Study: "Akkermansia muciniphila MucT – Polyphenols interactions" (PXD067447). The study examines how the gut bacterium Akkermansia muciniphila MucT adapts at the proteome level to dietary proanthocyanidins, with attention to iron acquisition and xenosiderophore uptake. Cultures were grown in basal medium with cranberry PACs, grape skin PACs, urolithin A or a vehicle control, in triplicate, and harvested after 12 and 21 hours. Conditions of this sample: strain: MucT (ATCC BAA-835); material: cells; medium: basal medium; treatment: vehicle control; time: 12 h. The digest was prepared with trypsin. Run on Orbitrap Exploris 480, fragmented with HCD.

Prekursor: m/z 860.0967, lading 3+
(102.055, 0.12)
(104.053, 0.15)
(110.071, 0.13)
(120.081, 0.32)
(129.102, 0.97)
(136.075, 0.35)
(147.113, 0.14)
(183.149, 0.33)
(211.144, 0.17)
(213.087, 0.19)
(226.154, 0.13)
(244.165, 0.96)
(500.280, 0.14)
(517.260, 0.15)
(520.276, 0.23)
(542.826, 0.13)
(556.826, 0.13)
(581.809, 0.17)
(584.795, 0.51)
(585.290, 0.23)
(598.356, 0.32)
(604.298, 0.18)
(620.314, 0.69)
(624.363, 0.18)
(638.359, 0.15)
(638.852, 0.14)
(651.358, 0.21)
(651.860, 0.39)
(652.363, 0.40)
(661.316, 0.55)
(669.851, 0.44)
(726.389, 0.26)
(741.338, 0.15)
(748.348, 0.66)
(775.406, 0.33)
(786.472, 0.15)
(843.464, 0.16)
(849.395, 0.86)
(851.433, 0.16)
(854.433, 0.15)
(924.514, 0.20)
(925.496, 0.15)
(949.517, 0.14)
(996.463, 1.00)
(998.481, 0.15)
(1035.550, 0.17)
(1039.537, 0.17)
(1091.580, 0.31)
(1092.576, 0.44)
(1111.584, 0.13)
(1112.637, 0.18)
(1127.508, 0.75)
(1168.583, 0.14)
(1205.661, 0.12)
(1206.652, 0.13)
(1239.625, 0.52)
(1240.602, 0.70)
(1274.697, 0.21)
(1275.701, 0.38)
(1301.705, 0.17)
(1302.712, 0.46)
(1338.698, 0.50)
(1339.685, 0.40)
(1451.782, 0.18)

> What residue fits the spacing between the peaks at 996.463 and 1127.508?
Gap of 131.045 observed, consistent with residue mass 131.040 for methionine (M).

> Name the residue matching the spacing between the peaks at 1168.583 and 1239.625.
The observed gap, 71.042, agrees with the residue mass of alanine (A), 71.037.

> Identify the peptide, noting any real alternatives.
KLGLDAPTGADEAVLMFTSGSSGEPK
Confidence: 99%

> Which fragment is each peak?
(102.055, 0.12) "imm E"
(104.053, 0.15) "imm M"
(110.071, 0.13) "?"
(120.081, 0.32) "imm F"
(129.102, 0.97) "y_1-H2O"
(136.075, 0.35) "?"
(147.113, 0.14) "y_1"
(183.149, 0.33) "?"
(211.144, 0.17) "?"
(213.087, 0.19) "?"
(226.154, 0.13) "y_2-H2O"
(244.165, 0.96) "y_2"
(500.280, 0.14) "?"
(517.260, 0.15) "y_5"
(520.276, 0.23) "b_11++"
(542.826, 0.13) "?"
(556.826, 0.13) "?"
(581.809, 0.17) "?"
(584.795, 0.51) "b_12++"
(585.290, 0.23) "?"
(598.356, 0.32) "b_6"
(604.298, 0.18) "y_6"
(620.314, 0.69) "b_13++"
(624.363, 0.18) "?"
(638.359, 0.15) "?"
(638.852, 0.14) "?"
(651.358, 0.21) "?"
(651.860, 0.39) "?"
(652.363, 0.40) "?"
(661.316, 0.55) "y_7"
(669.851, 0.44) "b_14++"
(726.389, 0.26) "b_15++"
(741.338, 0.15) "?"
(748.348, 0.66) "y_8"
(775.406, 0.33) "?"
(786.472, 0.15) "?"
(843.464, 0.16) "?"
(849.395, 0.86) "y_9"
(851.433, 0.16) "?"
(854.433, 0.15) "?"
(924.514, 0.20) "b_10"
(925.496, 0.15) "?"
(949.517, 0.14) "?"
(996.463, 1.00) "y_10"
(998.481, 0.15) "?"
(1035.550, 0.17) "?"
(1039.537, 0.17) "b_11"
(1091.580, 0.31) "?"
(1092.576, 0.44) "?"
(1111.584, 0.13) "?"
(1112.637, 0.18) "?"
(1127.508, 0.75) "y_11"
(1168.583, 0.14) "b_12"
(1205.661, 0.12) "?"
(1206.652, 0.13) "?"
(1239.625, 0.52) "b_13"
(1240.602, 0.70) "y_12"
(1274.697, 0.21) "?"
(1275.701, 0.38) "?"
(1301.705, 0.17) "?"
(1302.712, 0.46) "?"
(1338.698, 0.50) "b_14"
(1339.685, 0.40) "?"
(1451.782, 0.18) "b_15"

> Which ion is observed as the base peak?
The signal at m/z 996.463 corresponds to y_10, namely the last 10 residues (FTSGSSGEPK), charge 1+.

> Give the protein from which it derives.
AMP-dependent synthetase and ligase (Amuc_1720, B2UMI2), residues 338 to 363.

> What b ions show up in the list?
b6, b10, b11, b12, b13, b14 and b15.